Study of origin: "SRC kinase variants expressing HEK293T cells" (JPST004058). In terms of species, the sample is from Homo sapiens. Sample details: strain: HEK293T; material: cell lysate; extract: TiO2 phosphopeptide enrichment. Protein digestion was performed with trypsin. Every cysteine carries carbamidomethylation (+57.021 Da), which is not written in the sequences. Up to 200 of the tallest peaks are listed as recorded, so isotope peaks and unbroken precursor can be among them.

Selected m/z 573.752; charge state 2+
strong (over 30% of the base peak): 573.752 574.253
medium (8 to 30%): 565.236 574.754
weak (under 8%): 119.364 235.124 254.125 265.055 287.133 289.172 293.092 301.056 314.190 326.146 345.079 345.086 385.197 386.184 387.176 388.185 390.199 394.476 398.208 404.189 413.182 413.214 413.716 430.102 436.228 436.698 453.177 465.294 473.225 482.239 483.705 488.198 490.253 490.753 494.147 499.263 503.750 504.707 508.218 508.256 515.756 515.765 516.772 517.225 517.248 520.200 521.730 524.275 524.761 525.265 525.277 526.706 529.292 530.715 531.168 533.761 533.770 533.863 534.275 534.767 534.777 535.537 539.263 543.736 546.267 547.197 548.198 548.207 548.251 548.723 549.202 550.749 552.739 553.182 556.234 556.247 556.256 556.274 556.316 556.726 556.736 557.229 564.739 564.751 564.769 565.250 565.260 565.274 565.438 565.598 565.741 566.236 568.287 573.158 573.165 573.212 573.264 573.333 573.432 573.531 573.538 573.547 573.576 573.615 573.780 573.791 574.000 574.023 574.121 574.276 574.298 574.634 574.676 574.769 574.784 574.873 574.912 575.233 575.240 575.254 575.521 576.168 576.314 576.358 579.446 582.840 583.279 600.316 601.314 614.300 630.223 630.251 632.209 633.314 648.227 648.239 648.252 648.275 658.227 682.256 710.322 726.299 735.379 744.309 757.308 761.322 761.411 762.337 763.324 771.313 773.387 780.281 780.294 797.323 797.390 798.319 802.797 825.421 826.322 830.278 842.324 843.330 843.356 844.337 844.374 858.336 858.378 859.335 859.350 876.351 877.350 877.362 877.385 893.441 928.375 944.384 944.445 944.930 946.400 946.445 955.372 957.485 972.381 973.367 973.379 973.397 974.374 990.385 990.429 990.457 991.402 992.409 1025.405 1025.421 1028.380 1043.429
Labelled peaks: y3 +Y(+79.97)ER (547.197) | y4 +T (648.239) | y5 +L (761.322) | y6 +D (876.351) | b3 +NRD (386.184) | b4 +L (499.263) | b5 +T (600.316) | b7 +Y(+79.97)E (972.381) | y2-NH3 (287.133) | y4-H2O (630.223) | y6-H2O (858.336) | y7-NH3++ (508.218) | b2-NH3 (254.125) | b4-NH3 (482.239) | b5-NH3 (583.279) | b6-NH3 (826.322) | a7 (944.384) | precursor-H3PO4++ (524.761) | precursor-H2O++ (564.751) | precursor-NH3++ (565.236) | precursor++ (573.752) | precursor-H3PO4++ isotope (525.265) | precursor-H2O++ isotope (565.250) | b5 isotope (601.314) | y6-H2O isotope (859.335) | y6 isotope (877.350) | y6 isotope (877.362) | b7 isotope (973.379) | b7 2nd isotope (974.374)
Leading candidate: NRDLTY(+79.97)ER
Match confidence: near certain, 99%
PTMs: phosphorylation on Y6; Formula: C44H72N15O19P; Monoisotopic mass: 1145.4867 Da; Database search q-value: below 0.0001; Protein match: Zinc finger MYM-type protein 4 (ZMYM4, Q5VZL5); Location: 172-179; Species: Homo sapiens; Observed mass: 1145.489 Da